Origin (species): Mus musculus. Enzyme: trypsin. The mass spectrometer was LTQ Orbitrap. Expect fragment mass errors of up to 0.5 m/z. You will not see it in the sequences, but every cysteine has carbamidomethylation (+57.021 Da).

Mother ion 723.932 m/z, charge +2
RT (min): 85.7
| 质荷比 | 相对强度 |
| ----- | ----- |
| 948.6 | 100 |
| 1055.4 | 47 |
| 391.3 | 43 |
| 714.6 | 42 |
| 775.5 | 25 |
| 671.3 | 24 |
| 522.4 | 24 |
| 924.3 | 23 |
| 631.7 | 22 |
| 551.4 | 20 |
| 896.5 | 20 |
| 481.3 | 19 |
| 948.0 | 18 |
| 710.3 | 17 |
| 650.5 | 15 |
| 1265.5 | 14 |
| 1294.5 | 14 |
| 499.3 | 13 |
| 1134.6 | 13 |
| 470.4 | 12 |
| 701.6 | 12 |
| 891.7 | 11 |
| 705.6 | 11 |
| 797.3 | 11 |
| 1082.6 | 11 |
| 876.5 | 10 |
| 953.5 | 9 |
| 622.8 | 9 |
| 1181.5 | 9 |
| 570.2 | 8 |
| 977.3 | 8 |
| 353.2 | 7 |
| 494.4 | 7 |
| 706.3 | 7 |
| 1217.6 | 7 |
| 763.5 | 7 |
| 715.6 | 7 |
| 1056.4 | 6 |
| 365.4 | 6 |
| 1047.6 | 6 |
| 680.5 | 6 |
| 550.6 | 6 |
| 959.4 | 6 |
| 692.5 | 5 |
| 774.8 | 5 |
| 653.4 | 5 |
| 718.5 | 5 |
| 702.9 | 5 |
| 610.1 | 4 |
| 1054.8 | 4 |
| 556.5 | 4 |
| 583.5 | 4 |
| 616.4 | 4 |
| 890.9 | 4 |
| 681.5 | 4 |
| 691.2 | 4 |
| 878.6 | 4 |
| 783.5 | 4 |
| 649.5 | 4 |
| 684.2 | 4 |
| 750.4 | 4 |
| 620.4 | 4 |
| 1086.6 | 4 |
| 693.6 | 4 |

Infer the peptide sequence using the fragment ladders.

The neutral mass of the precursor (m/z 723.932, 2+) is 1445.849 Da.

The y series is read from the C-terminus and starts from water plus a proton (19.018):
y? 365.4: +346.4 = a gap that fits C(+57.02) + W (order open)
y? 494.4: +129.0 = E
y? 551.4: +57.0 = G
y? 650.5: +99.1 = V
y? 763.5: +113.0 = L/I
y? 891.7: +128.2 = K/Q
y? 948.6: +56.9 = G
y? 1047.6: +99.0 = V
y? 1134.6: +87.0 = S
Interval from the last y ion to the full peptide (MH+): 312.3 = tentatively R + R

Start at 1.007 (a proton) and follow the b series from the N-terminus:
b? 499.3: +498.3 = an unassigned stretch
b? 556.5: +57.2 = G
b? 684.2: +127.7 = K/Q
b? 797.3: +113.1 = L/I
b? 896.5: +99.2 = V
b? 953.5: +57.0 = G
b? 1082.6: +129.1 = E
b? 1181.5: +98.9 = V
b? 1294.5: +113.0 = L/I
Spacing between the final b ion and MH+ minus water: 134.3 = an unassigned stretch

The steps fix <gap 312.3>SVG(K/Q)LVGEVL<gap 134.3>, where a mass stands for residues that they leave open. I and L are not distinguished.

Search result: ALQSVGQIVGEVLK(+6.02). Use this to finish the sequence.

ALQ weighs 312.180, for the gap of 312.3.
K(+6.02) weighs 134.115, for the gap of 134.3.
Total: 1445.855 Da calculated, 1445.849 Da from the precursor.

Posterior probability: 0.99
Fragment ions: 365.4 [y3] | 481.3 [b5-H2O] | 494.4 [y4] | 499.3 [b5] | 551.4 [y5] | 556.5 [b6] | 650.5 [y6] | 684.2 [b7] | 714.6 [precursor-H2O++] | 763.5 [y7] | 797.3 [b8] | 878.6 [b9-H2O] | 891.7 [y8] | 896.5 [b9] | 948.6 [y9] | 953.5 [b10] | 1047.6 [y10] | 1082.6 [b11] | 1134.6 [y11] | 1181.5 [b12] | 1294.5 [b13]